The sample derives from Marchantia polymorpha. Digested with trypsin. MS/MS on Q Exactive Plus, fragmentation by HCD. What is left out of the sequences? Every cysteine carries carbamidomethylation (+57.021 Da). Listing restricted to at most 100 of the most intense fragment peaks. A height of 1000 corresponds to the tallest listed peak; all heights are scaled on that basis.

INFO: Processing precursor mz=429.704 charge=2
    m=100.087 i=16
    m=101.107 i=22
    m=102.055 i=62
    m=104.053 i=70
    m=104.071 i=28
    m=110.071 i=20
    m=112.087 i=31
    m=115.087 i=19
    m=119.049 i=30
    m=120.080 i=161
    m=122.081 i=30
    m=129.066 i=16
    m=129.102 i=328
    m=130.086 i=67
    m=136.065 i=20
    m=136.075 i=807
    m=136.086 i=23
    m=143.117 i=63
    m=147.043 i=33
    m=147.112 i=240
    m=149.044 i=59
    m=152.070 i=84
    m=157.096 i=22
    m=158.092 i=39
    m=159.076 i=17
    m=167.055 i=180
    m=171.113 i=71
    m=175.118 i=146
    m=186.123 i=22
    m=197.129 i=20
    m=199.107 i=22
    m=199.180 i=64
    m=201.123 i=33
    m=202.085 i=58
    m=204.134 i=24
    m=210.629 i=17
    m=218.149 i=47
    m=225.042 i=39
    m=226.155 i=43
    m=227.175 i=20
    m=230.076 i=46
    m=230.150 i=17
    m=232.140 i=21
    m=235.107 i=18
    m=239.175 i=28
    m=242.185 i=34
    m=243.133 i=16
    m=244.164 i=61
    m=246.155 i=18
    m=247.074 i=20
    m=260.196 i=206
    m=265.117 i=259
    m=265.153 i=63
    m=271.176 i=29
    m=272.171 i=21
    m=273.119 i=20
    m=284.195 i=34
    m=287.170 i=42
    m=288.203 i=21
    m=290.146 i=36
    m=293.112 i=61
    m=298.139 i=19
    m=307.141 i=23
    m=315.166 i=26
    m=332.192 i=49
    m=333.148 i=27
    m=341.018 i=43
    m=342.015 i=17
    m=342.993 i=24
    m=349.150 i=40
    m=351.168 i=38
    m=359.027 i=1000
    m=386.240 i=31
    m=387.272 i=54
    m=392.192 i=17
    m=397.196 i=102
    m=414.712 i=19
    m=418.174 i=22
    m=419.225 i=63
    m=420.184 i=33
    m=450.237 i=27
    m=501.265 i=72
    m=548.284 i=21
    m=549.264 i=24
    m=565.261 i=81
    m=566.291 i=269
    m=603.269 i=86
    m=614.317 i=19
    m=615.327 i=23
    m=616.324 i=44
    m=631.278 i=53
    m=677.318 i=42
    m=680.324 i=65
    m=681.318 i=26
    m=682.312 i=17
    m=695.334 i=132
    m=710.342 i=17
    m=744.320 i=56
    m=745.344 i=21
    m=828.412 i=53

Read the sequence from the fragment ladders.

The 2+ precursor at m/z 429.704 corresponds to a neutral mass of 857.393 Da.

Stepping through the y ions from the C-terminus, beginning from water plus a proton (19.018):
y1 147.112: +128.094 = K
y2 218.149: +71.037 = A
y3 332.192: +114.043 = N
y4 419.225: +87.033 = S
y5 566.291: +147.066 = F
y6 695.334: +129.043 = E
Subtracting the last y ion from MH+: 163.07 = Y

Match: YEFSNAK, calculated mass 857.392 Da.

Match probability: 0.99
Fragment annotation: y(1) (147.112); y(2) (218.149); y(3) (332.192); y(4) (419.225); y(5) (566.291); y(6) (695.334); b(2) (293.112); y(1)-H2O (129.102); y(1)-NH3 (130.086); y(2)-NH3 (201.123); y(3)-NH3 (315.166); y(5)-H2O (548.284); y(5)-NH3 (549.264); y(6)-H2O (677.318); a(2) (265.117); internal-SNA (273.119); internal-FSN (349.150); internal-FSNA (420.184); imm(K) (101.107); imm(E) (102.055); imm(F) (120.080); imm(Y) (136.075)